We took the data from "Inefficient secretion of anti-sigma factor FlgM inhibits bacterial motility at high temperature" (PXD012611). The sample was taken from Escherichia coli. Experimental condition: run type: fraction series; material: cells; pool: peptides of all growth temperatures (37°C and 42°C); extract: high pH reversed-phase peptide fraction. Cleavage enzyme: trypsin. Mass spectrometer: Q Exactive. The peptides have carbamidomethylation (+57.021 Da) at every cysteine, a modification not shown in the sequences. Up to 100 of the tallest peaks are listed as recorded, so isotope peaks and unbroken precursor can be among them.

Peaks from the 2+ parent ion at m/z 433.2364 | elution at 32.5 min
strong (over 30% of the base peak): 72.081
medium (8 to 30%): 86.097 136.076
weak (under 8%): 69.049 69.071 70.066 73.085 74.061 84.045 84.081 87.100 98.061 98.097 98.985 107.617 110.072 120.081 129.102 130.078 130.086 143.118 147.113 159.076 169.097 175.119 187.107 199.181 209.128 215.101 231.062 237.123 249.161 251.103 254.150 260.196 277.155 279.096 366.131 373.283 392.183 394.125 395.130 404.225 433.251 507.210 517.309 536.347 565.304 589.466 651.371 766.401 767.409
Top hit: VDDYIIK (prob. 0.99)
Modified residues: none | Elemental formula: C40H64N8O13 | Precursor mass error: -1.2 ppm | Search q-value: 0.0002 | Organism: Escherichia coli | Order not fixed by the main ion series: none
Marked peaks:
ion	m/z
y1	147.11
y2	260.20
y3	373.28
y4	536.35
y5	651.37
y6	766.40
b2	215.10
y1-H2O	129.10
y1-NH3	130.09
a2	187.11
int(DD)	231.06
int(YI-CO)	249.16
int(DY-CO)	251.10
int(YI)	277.16
int(DY)	279.10
int(DYI)	392.18
int(DDY)	394.13
int(DDYI)	507.21
immonium V	72.08
immonium K-NH3	84.08
immonium L/I	86.10
immonium Y	136.08
immonium V 13C	73.09
immonium L/I 13C	87.10
int(DDY) 13C	395.13
y6 13C	767.41